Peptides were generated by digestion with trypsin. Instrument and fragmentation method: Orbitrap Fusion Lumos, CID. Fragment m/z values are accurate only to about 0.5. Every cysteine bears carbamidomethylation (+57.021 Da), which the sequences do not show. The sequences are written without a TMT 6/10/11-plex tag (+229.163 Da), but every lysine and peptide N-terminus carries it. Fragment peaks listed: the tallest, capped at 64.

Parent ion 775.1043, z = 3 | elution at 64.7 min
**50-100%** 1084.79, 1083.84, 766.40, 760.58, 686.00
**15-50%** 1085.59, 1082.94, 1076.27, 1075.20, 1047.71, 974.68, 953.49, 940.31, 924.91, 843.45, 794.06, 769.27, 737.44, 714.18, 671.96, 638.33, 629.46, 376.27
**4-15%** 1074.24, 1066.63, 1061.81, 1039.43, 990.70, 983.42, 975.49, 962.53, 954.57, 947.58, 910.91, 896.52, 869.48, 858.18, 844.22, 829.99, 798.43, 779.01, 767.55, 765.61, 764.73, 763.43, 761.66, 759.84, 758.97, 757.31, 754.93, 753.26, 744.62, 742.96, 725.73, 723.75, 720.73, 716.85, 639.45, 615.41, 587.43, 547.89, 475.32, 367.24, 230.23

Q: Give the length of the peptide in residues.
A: Residue count: 13.

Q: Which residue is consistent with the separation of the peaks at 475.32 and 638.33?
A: Difference 163.01, in line with tyrosine (Y) (residue mass 163.06).

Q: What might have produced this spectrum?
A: NTYEKYLGEEYVK
Probability correct: 99%

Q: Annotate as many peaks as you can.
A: y1 +K at 376.27, y2 +V at 475.32, y3 +Y at 638.33, y5 +EE at 896.52, y6 +G at 953.49, y7 +L at 1066.63, y8^2 +Y at 615.41, y9^2 +K at 794.06, y11^2 +YE at 940.31, y12^2 +T at 990.70, b4 at 737.44, b5^2 +K at 547.89, b6^2 +Y at 629.46, b7^2 +L at 686.00, b9^2 +GE at 779.01, b10^2 +E at 843.45, b11^2 +Y at 924.91, b12^2 +V at 974.68, p-H2O^3 at 769.27, y3 isotope at 639.45, y6 isotope at 954.57

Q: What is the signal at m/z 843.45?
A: m/z 843.45: b10^2, the first 10 residues (NTYEKYLGEE), charge 2+.